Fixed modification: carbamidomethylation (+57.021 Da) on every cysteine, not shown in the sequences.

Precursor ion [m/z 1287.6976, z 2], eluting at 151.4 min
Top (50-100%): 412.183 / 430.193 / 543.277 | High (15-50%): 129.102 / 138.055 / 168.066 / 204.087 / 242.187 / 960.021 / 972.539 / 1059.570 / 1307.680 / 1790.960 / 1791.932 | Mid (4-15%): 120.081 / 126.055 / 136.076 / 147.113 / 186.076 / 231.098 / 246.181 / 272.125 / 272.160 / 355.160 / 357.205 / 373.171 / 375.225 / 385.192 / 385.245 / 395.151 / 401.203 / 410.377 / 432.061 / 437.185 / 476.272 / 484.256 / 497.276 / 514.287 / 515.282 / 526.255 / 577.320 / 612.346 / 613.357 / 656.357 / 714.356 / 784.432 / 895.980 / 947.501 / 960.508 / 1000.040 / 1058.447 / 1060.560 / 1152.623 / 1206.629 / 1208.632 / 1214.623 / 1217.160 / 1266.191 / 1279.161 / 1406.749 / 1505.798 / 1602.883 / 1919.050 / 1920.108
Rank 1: [+43.0058]-VETGILKPGMVVTFSPANITTEVK (prob. 0.90)
Modifications: carbamylation on the N-terminus; Molecular formula: C115H192N28O36S; Theoretical neutral mass: 2573.3775 Da; Explained intensity: 70%; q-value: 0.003; Measured neutral mass: 2573.381 Da
Ion assignments: {"147.113": "y1+", "246.181": "y2+", "375.225": "y3+", "476.272": "y4+", "577.320": "y5+", "972.539": "y9+", "1059.570": "y10+", "1206.629": "y11+", "1307.680": "y12+", "1406.749": "y13+", "1505.798": "y14+", "1790.960": "y17+", "895.980": "y17++", "1919.050": "y18+", "960.021": "y18++", "272.125": "b2+", "373.171": "b3+", "430.193": "b4+", "543.277": "b5+", "656.357": "b6+", "1602.883": "b15+", "1214.623": "b23++", "129.102": "y1-H2O+", "355.160": "b3-H2O+", "412.183": "b4-H2O+", "515.282": "a5+", "1279.161": "precursor-NH3++", "231.098": "int. ET", "242.187": "int. LK", "272.160": "int. TGI", "385.192": "int. PGMV", "385.245": "int. TGIL", "401.203": "int. ETGI", "484.256": "int. PGMVV", "497.276": "int. PANIT", "120.081": "imm F"}

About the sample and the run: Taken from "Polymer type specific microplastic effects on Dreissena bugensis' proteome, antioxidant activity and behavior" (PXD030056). Species: Dreissena rostriformis bugensis. Proteins were cut into peptides with trypsin. Mass spectrometer used: Q Exactive HF-X.